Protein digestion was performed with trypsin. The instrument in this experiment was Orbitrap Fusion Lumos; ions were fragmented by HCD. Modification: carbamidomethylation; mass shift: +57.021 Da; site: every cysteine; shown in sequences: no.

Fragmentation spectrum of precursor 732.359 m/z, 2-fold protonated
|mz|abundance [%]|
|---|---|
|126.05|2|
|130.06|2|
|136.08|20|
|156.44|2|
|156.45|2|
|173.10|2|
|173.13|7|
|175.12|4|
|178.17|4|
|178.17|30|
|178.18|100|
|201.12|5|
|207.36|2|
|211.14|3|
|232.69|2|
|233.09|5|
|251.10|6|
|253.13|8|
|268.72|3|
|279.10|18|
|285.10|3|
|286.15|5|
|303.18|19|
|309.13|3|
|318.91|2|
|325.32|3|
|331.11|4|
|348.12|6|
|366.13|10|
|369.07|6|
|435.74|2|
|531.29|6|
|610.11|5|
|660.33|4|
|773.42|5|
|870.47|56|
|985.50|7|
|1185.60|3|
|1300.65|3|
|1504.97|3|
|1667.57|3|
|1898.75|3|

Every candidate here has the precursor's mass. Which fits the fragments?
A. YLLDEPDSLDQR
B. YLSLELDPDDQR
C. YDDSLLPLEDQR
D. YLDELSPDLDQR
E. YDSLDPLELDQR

E, sequence YDSLDPLELDQR.

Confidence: 0.99
Peak identities: 870.47 (y7), 136.08 (imm. Y), 303.18 (y2), 279.10 (b2), 366.13 (b3), 173.13 (internal SL-CO), 985.50 (y8), 348.12 (b3-H2O), 251.10 (a2), 531.29 (y4), 286.15 (y2-NH3), 773.42 (y6), 201.12 (internal SL), 175.12 (y1), 660.33 (y5), 1185.60 (y10), 211.14 (internal PL), 1300.65 (y11), 435.74 (y7^2)